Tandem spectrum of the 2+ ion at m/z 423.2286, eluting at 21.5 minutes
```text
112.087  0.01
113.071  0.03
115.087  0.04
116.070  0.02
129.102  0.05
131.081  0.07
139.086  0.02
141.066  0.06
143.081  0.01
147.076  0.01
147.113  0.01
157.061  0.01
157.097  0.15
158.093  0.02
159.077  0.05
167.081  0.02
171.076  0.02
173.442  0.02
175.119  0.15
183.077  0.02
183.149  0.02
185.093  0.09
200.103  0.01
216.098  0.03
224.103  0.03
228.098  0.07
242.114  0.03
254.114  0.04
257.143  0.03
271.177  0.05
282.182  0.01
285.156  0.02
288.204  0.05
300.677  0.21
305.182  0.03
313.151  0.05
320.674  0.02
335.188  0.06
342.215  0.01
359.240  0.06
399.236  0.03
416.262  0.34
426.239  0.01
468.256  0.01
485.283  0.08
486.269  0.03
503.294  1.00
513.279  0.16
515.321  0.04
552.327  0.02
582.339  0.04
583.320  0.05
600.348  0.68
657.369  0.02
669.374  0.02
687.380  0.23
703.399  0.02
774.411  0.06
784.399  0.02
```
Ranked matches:
* ASSPSGALR: confident
Calculated monoisotopic mass: 844.4403 Da
Share of listed intensity explained: 83%
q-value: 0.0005
Taxon: Homo sapiens
Fragment ions: 175.119 = y1; 288.204 = y2; 359.240 = y3; 416.262 = y4; 503.294 = y5; 600.348 = y6; 300.677 = y6++; 687.380 = y7; 774.411 = y8; 159.077 = b2; 158.093 = y1-NH3; 271.177 = y2-NH3; 342.215 = y3-NH3; 399.236 = y4-NH3; 485.283 = y5-H2O; 486.269 = y5-NH3; 582.339 = y6-H2O; 583.320 = y6-NH3; 669.374 = y7-H2O; 335.188 = y7-H2O++; 141.066 = b2-H2O; 228.098 = b3-H2O; 131.081 = a2; 157.097 = SP-CO internal; 167.081 = SP-H2O internal; 185.093 = SP internal; 216.098 = SGA internal; 224.103 = PSG-H2O internal; 242.114 = PSG internal; 313.151 = PSGA internal; 112.087 = Imm-R-NH3

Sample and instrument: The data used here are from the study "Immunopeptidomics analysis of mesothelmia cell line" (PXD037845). The analysed material came from Homo sapiens. No protease step here; the peptides were measured undigested. Which instrument? Orbitrap Fusion.